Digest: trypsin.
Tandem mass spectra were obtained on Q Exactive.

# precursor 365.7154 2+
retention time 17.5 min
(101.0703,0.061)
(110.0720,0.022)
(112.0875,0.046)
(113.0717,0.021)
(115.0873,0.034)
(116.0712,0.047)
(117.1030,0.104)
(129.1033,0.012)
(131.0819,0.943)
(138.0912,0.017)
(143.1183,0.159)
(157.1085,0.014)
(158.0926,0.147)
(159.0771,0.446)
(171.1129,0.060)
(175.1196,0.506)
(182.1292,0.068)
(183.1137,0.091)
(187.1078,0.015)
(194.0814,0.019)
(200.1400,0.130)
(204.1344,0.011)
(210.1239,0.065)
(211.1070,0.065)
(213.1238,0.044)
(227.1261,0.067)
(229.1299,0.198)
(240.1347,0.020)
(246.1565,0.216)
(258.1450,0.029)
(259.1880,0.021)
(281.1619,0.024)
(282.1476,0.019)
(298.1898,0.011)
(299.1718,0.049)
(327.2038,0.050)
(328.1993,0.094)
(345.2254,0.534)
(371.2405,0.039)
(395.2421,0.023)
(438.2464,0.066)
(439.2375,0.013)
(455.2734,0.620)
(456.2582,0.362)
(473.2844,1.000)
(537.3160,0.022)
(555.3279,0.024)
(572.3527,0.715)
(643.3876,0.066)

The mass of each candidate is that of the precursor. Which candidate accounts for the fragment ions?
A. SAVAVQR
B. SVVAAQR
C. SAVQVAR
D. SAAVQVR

The answer is C, SAVQVAR. Ion types: b and y; matched: 6 for A, 3 for B, 8 for C and 4 for D.

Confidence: very strong
What each peak is: {"imm Q": 101.0703, "imm R-NH3": 112.0875, "a2": 131.0819, "int(AV-CO)": 143.1183, "y1-H2O": 157.1085, "y1-NH3": 158.0926, "b2": 159.0771, "int(AV)": 171.1129, "y1": 175.1196, "y2-NH3": 229.1299, "b3-H2O": 240.1347, "y2": 246.1565, "b3": 258.1450, "int(AVQ)": 299.1718, "int(VQV)": 327.2038, "y3-NH3": 328.1993, "y3": 345.2254, "y4-H2O": 455.2734, "y4-NH3": 456.2582, "y4": 473.2844, "y5-NH3": 555.3279, "y5": 572.3527, "y6": 643.3876}